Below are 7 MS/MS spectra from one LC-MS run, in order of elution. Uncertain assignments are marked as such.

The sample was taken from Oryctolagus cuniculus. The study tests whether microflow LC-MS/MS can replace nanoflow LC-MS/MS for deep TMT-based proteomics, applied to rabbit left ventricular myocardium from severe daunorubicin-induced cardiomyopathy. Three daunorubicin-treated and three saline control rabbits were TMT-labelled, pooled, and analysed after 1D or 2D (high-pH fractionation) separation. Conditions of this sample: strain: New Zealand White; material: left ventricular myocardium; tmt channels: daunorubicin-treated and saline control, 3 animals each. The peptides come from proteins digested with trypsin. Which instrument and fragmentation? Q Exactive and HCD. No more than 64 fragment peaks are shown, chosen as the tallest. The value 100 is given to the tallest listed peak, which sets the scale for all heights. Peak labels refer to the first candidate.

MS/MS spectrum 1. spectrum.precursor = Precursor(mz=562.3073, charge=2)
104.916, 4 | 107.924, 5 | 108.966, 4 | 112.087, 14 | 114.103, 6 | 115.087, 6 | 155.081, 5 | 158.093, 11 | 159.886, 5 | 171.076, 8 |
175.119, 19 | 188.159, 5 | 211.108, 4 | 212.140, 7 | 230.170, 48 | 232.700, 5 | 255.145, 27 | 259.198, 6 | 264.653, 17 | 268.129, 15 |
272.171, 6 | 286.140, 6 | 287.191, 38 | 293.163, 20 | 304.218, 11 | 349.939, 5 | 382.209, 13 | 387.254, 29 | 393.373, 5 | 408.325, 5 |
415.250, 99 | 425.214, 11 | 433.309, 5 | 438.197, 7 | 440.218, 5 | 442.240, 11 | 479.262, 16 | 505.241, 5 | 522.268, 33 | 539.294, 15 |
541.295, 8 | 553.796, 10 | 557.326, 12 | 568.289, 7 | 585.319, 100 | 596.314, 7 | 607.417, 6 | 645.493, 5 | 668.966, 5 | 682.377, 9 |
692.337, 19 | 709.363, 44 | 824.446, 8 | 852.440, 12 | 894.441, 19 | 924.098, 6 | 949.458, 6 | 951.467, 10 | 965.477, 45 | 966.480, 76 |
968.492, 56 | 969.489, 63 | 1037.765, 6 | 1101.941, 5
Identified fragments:
y(1) +R 175.12
y(2) +P 272.17
y(4) +P(+15.99)G 442.24
y(5) +P 539.29
y(6) +G 596.31
y(7) +P(+15.99) 709.36
b(1) +(+229.16)-G 287.19
b(2) +Q 415.25
b(4) +P(+15.99)G 585.32
b(5) +P 682.38
b(7) +P(+15.99)G 852.44
y(1)-NH3 158.09
y(2)-NH3 255.15
y(4)-NH3 425.21
y(5)-NH3 522.27
y(7)-NH3 692.34
b(4)-NH3 568.29
a(1) 259.20
a(2) 387.25
a(4) 557.33
a(7) 824.45
parent-NH3(2+) 553.80
int(GP) 155.08
int(P(+15.99)G) 171.08
int(PP(+15.99)) 211.11
int(P(+15.99)GP) 268.13
int(P(+15.99)GPP(+15.99)G) 438.20
immonium R-NH3 112.09
tag ion 230.17
Ranked matches: {"(+229.16)-GQP(+15.99)GPP(+15.99)GPR": "75%", "another sequence or form": "25%"}

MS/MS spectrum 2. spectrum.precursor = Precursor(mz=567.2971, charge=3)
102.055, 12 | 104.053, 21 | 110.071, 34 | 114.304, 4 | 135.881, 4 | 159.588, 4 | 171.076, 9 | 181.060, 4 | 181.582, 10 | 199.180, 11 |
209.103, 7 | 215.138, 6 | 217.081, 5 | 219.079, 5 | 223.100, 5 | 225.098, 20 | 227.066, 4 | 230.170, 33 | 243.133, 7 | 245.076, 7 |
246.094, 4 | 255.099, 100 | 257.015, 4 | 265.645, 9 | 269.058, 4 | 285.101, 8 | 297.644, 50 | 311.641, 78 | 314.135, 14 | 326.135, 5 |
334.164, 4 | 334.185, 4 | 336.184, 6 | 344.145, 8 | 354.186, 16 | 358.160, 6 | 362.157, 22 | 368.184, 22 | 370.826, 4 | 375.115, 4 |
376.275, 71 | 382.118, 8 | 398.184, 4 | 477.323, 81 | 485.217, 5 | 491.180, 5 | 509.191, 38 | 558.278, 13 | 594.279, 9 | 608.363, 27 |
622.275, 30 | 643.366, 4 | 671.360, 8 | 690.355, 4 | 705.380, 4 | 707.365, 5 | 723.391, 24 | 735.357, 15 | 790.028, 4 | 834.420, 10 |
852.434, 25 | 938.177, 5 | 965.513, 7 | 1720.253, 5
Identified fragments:
y(1) +K(+229.16) 376.28
y(2) +T 477.32
y(3) +M 608.36
y(4) +D 723.39
y(5) +E 852.43
y(6) +I 965.51
b(2) +HS 225.10
b(3) +H 362.16
b(3)(2+) 181.58
b(4) +M(+15.99) 509.19
b(4)(2+) 255.10
b(5) +L 622.28
b(5)(2+) 311.64
b(6) +L 735.36
b(6)(2+) 368.18
y(4)-H2O 705.38
y(5)-H2O 834.42
b(3)-H2O 344.15
b(4)-H2O 491.18
b(4)-H2O(2+) 246.09
b(5)-CH4SO 558.28
b(6)-CH4SO 671.36
a(3) 334.16
a(5) 594.28
a(6) 707.37
int(IE-CO) 215.14
int(ED-CO) 217.08
int(ED-H2O) 227.07
int(IE) 243.13
int(ED) 245.08
int(HM(+15.99)) 285.10
int(IED) 358.16
int(HM(+15.99)L) 398.18
int(SHM(+15.99)L) 485.22
immonium E 102.06
immonium M 104.05
immonium H 110.07
tag ion 230.17
Ranked matches: {"HSHM(+15.99)LLIEDMTK(+229.16)": "99%"}
Modified residues: oxidation on M4 and a TMT 6/10/11-plex tag on K12 | Calculated monoisotopic mass: 1698.8636 Da | Precursor error: +3.4 ppm | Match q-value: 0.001

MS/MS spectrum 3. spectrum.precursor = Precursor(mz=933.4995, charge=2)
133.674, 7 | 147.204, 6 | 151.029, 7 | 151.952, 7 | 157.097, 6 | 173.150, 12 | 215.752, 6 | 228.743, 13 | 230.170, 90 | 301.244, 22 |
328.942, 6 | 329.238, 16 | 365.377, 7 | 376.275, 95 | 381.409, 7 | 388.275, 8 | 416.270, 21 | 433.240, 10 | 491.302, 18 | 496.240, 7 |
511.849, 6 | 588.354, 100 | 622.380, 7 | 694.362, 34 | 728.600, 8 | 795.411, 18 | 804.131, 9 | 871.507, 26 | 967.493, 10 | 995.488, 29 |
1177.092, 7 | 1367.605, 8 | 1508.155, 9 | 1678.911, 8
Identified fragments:
y(1) +K(+229.16) 376.28
y(2) +N(+0.98) 491.30
y(3) +P 588.35
y(6) +PSV 871.51
b(1) +(+229.16)-V 329.24
b(2) +S 416.27
b(4) +YD 694.36
b(5) +T 795.41
b(7) +AE 995.49
a(1) 301.24
a(2) 388.28
a(7) 967.49
int(PSVPN(+0.98)) 496.24
tag ion 230.17
Ranked matches: {"(+229.16)-VSYDTAEPSVPN(+0.98)K(+229.16)": "99%"}
Modified residues: a TMT 6/10/11-plex tag on the N-terminus, deamidation on N12 and a TMT 6/10/11-plex tag on K13 | Calculated monoisotopic mass: 1864.9824 Da | Precursor error: +1.1 ppm | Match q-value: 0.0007

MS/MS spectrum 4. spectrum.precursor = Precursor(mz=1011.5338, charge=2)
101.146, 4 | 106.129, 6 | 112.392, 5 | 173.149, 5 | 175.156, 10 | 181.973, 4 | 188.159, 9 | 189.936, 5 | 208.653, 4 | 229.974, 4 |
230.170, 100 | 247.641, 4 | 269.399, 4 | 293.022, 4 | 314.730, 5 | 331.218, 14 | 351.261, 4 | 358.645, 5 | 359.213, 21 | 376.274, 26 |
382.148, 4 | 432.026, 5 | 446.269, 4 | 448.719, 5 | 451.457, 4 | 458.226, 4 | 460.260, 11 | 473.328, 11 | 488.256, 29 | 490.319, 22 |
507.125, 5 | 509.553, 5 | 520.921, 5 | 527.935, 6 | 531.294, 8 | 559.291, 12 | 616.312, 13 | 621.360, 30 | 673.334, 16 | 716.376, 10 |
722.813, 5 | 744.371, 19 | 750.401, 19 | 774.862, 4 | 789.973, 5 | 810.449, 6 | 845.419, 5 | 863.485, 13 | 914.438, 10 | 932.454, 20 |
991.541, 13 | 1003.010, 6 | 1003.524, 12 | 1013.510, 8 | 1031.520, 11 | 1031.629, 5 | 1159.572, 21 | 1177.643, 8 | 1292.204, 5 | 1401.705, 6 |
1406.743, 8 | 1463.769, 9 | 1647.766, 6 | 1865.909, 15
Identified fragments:
y(1) +K(+229.16) 376.27
y(2) +N 490.32
y(3) +M 621.36
y(4) +E 750.40
y(5) +I 863.49
y(6) +Q 991.54
y(8) +SV 1177.64
y(11) +GAT 1406.74
y(12) +G 1463.77
b(1) +(+229.16)-E 359.21
b(2) +E 488.26
b(3) +A 559.29
b(4) +G 616.31
b(5) +G 673.33
b(6) +A 744.37
b(7) +T 845.42
b(8) +S 932.45
b(9) +V 1031.52
b(10) +Q 1159.57
b(12) +IE 1401.71
b(8)-H2O 914.44
b(9)-H2O 1013.51
a(1) 331.22
a(2) 460.26
a(3) 531.29
a(6) 716.38
a(9) 1003.52
parent-NH3(2+) 1003.01
tag ion 230.17
Ranked matches: {"(+229.16)-EEAGGATSVQIEMNK(+229.16)": "99%"}
Modified residues: a TMT 6/10/11-plex tag on the N-terminus and a TMT 6/10/11-plex tag on K15 | Calculated monoisotopic mass: 2021.0505 Da | Precursor error: +1.3 ppm | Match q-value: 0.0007 | Specificity: one end was not made by the enzyme

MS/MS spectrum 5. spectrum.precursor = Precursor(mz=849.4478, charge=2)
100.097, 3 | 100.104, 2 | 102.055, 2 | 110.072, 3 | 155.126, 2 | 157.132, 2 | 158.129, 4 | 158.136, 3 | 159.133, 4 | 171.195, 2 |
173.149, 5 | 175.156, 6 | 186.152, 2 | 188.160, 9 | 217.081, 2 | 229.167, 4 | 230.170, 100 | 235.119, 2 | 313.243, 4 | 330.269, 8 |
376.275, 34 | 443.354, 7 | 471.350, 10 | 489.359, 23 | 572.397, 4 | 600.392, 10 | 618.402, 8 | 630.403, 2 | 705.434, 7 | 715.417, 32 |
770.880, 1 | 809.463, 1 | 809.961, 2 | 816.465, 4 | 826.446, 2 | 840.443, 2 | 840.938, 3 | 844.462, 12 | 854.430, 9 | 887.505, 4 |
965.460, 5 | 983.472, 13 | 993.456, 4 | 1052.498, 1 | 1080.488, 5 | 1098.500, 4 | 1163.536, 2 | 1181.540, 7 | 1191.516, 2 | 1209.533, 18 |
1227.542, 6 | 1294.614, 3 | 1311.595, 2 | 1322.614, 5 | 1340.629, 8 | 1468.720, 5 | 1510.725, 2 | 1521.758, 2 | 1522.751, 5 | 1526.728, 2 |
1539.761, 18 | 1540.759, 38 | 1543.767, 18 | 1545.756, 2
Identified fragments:
y(1) +K(+229.16) 376.28
y(2) +L 489.36
y(3) +E 618.40
y(4) +S 705.43
y(5) +C(+45.99) 854.43
y(6) +E 983.47
y(7) +D 1098.50
y(8) +E 1227.54
y(9) +L 1340.63
b(2) +K(+229.16)L 471.35
b(3) +E 600.39
b(4) +D 715.42
b(5) +E 844.46
b(6) +C(+45.99) 993.46
b(7) +S 1080.49
b(8) +E 1209.53
b(9) +L 1322.61
y(6)-H2O 965.46
b(5)-H2O 826.45
b(8)-H2O 1191.52
a(1) 330.27
a(2) 443.35
a(3) 572.40
a(5) 816.47
a(7) 1052.50
a(8) 1181.54
a(9) 1294.61
parent-H2O(2+) 840.44
parent-NH3(2+) 840.94
int(SE) 217.08
immonium E 102.06
tag ion 230.17
Ranked matches: {"K(+229.16)LEDEC(+45.99)SELK(+229.16)": "55%", "(+229.16)-KLEDEC(+45.99)SELK(+229.16)": "45%"}
These differ only in where the modification sits.

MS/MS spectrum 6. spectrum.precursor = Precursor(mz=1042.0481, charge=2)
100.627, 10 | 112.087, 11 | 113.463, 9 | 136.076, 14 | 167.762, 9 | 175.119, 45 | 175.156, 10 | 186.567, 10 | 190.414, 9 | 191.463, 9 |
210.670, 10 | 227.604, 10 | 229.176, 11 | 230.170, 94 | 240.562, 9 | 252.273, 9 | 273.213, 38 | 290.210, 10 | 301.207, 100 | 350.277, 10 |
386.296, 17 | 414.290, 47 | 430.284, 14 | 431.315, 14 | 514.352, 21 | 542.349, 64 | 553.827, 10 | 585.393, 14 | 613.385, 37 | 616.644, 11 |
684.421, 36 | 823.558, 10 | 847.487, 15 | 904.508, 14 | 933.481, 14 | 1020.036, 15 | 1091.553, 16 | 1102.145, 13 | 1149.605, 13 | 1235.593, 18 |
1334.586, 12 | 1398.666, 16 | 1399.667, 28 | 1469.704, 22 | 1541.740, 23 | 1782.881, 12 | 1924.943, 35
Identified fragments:
y(1) +R 175.12
y(9) 933.48
y(11) +SA 1091.55
y(13) +GS 1235.59
y(14) +Y 1398.67
y(15) +A 1469.70
b(1) +(+229.16)-A 301.21
b(2) +L 414.29
b(3) +Q 542.35
b(4) +A 613.39
b(5) +A 684.42
b(6) +Y 847.49
b(7) +G 904.51
b(10) +SSA 1149.61
a(1) 273.21
a(2) 386.30
a(3) 514.35
a(4) 585.39
immonium R-NH3 112.09
immonium Y 136.08
tag ion 230.17
y(14)+i 1399.67
Ranked matches: {"(+229.16)-ALQAAYGSSAPSMTSAALR at M+1": "99%"}
Modified residues: a TMT 6/10/11-plex tag on the N-terminus | Calculated monoisotopic mass: 2081.0778 Da | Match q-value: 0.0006

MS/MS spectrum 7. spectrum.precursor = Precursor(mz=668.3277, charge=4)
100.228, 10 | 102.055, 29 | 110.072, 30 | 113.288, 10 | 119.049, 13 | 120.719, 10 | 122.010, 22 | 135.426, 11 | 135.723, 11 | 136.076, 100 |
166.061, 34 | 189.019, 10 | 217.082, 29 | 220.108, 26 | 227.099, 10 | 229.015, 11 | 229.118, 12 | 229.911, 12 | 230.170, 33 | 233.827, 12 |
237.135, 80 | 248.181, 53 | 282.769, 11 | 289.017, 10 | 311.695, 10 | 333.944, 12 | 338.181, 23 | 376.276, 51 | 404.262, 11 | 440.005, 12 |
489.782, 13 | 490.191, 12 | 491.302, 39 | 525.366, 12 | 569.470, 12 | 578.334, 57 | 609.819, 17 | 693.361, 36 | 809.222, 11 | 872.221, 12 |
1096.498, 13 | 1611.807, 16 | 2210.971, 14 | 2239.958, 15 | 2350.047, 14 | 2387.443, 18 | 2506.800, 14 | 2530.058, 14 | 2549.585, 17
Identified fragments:
y(1) +K(+229.16) 376.28
y(2) +D 491.30
y(3) +S 578.33
y(4) +D 693.36
b(8)(2+) 489.78
y(4)-H2O(2+) 338.18
b(10)-H2O(2+) 609.82
immonium E 102.06
immonium H 110.07
immonium Y 136.08
tag ion 230.17
Ranked matches: {"(+229.16)-VHTPSGAVEEC(+45.99)YVSELDSDK(+229.16) at M+1": "90%"}
Modified residues: a TMT 6/10/11-plex tag on the N-terminus, methylthio (MMTS) blocking on C11 and a TMT 6/10/11-plex tag on K20 | Calculated monoisotopic mass: 2668.2766 Da | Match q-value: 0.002